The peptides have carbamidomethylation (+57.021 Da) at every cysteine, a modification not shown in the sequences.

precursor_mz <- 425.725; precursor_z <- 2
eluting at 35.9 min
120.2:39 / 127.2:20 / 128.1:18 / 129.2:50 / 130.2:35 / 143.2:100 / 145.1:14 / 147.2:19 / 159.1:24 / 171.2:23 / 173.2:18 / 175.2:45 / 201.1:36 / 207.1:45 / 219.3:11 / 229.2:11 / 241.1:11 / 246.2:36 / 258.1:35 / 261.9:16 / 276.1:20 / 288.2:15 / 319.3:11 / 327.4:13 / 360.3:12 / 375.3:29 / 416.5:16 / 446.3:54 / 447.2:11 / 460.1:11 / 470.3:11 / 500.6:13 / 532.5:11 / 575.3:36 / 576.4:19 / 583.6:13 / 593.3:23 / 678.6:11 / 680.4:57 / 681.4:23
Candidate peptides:
1) GLSFAEAR (prob. 99%)
Modified residues: none | Elemental formula: C37H59N11O12 | Bonds covered: 6 of 7 | Protein's organism: Methylorubrum extorquens | Neutral mass: 849.435 Da | Residues whose order the peaks leave open: G1-L2
Labelled peaks:
y1+: 175.2
y2+: 246.2
y3+: 375.3
y4+: 446.3
y5+: 593.3
y6+: 680.4
b2+: 171.2
b3+: 258.1
y2-NH3+: 229.2
a2+: 143.2
imm(F): 120.2
y4+ iso1: 447.2
y6+ iso1: 681.4

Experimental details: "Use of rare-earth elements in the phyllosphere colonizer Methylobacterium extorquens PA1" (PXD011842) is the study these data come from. The sample was prepared from Methylorubrum extorquens PA1. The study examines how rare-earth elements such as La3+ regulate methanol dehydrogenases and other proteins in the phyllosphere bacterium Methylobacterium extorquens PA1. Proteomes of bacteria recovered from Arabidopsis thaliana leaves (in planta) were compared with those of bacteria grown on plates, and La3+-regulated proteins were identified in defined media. Experimental condition: strain: PA1; material: bacterial cells. Digestion protease: trypsin. Run on Orbitrap Fusion, fragmented with HCD. Fragment masses are of low resolution, good to about 0.5 m/z.